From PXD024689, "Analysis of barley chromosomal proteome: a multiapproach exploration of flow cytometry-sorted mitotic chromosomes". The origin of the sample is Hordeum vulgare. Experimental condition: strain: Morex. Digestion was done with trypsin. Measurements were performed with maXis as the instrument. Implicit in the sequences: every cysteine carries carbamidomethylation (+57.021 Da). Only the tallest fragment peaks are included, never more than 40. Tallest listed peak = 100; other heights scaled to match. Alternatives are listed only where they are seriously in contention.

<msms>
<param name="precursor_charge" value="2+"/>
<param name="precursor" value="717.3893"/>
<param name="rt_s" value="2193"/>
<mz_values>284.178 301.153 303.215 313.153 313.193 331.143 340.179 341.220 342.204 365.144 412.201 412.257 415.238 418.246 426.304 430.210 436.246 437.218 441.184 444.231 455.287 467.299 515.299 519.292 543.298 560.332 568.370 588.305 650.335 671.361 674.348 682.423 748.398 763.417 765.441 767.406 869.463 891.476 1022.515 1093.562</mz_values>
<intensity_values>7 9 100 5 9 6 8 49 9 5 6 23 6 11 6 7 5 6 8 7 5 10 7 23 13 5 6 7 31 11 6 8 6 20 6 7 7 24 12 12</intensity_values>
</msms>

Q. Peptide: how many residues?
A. 12 amino acid residues.

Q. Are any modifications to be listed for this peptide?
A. No, there is none to report.

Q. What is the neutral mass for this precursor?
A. Taking the proton mass 1.00728 off the m/z and then multiplying by 2 gives 1432.764 Da.

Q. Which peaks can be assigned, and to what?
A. {"303.215": "y2", "418.246": "y3", "519.292": "y4", "650.335": "y5", "763.417": "y6", "891.476": "y7", "1022.515": "y8", "1093.562": "y9", "341.220": "b3", "412.257": "b4", "543.298": "b5", "671.361": "b6", "767.406": "b7-NH3", "331.143": "QAM internal", "444.231": "LQAM internal"}

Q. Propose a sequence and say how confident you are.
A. VLQAMQLMTDKR
Estimated probability: 99%